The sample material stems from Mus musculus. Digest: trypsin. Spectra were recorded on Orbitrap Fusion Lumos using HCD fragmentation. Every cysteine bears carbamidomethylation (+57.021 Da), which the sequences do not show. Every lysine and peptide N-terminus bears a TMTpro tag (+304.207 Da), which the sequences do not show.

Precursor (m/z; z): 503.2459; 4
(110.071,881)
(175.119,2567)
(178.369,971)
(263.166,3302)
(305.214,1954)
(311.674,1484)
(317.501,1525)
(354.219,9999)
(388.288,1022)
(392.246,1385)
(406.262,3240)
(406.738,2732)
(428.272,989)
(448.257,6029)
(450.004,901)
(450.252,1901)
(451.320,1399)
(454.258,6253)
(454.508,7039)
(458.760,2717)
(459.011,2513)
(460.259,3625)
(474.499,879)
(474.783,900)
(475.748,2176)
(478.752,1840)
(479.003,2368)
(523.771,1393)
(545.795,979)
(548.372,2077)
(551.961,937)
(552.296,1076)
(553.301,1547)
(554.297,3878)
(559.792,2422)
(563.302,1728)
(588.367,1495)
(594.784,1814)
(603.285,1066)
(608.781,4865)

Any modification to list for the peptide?
Yes. On the peptide: phosphorylation on T5 and phosphorylation on S9.

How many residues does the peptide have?
It contains 13 residues.

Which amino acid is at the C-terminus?
Arginine (R).

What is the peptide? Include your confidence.
VRHDT[+79.9663]PDLS[+79.9663]PPRR
Match confidence: 99%
Alternative assignments: nothing close

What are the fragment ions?
110.071: H immonium
175.119: y1
263.166: y4²⁺
305.214: intact tag
354.219: y6-H3PO4²⁺
406.738: b4²⁺
428.272: y3
448.257: b5-H3PO4²⁺
460.259: y8-H3PO4²⁺
478.752: prec-H3PO4⁴⁺
479.003: prec-H3PO4⁴⁺+i
554.297: b7-H3PO4²⁺
603.285: b7²⁺